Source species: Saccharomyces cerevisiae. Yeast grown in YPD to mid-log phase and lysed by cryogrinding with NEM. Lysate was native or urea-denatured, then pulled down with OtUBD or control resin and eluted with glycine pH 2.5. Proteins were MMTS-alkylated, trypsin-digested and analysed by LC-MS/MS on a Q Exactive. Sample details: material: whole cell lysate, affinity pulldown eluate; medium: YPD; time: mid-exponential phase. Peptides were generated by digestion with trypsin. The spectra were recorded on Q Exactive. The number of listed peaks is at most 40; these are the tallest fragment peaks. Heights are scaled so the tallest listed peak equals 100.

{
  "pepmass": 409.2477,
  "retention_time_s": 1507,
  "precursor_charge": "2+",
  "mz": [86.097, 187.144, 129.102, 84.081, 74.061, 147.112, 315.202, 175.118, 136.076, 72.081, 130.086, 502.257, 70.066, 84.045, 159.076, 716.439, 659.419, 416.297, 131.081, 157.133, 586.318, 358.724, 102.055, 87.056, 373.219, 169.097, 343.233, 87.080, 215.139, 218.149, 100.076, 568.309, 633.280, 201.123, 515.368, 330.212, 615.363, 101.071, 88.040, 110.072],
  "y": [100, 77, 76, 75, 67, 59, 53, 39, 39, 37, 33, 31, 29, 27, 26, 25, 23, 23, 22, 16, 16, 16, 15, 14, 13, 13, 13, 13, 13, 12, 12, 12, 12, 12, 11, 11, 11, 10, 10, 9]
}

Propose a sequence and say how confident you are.
1. TGGSVLKR (99%)

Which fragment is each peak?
{"immonium V": 72.081, "a1": 74.061, "immonium K-NH3": 84.081, "immonium L/I": 86.097, "a2": 131.081, "b2": 159.076, "y1": 175.118, "y6++": 330.212, "y7++": 358.724, "y3": 416.297, "y4": 515.368, "y6": 659.419, "y7": 716.439}

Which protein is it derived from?
Phospholipid-transporting ATPase DNF2 (DNF2, Q12675), residues 53 to 60.

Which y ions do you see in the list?
y1, y3, y4, y6 and y7.

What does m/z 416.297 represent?
That peak, m/z 416.297, is y3: the last 3 residues (LKR), charge 1+.